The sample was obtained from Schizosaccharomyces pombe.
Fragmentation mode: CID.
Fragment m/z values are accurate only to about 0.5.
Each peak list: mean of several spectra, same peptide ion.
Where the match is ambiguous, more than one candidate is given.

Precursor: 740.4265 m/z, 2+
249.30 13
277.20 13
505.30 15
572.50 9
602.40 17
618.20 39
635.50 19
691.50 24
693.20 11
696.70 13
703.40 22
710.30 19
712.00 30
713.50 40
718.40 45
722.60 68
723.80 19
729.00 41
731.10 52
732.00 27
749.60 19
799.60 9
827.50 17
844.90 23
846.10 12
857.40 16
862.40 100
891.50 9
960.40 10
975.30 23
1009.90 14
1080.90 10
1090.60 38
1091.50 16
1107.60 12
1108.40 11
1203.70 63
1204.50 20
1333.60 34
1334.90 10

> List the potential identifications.
IYIDLLNDFLLK [99%]

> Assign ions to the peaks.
[(635.50, "y5"), (862.40, "y7"), (975.30, "y8"), (1090.60, "y9"), (1203.70, "y10"), (602.40, "y10²⁺"), (277.20, "b2"), (505.30, "b4"), (618.20, "b5"), (960.40, "b8"), (1107.60, "b9"), (1333.60, "b11"), (827.50, "b7-H2O"), (703.40, "a6"), (1091.50, "y9 iso1"), (1108.40, "b9 iso1"), (1204.50, "y10 iso1")]

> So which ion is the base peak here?
Peak m/z 862.40 -> y7: the last 7 residues (LNDFLLK), charge 1+.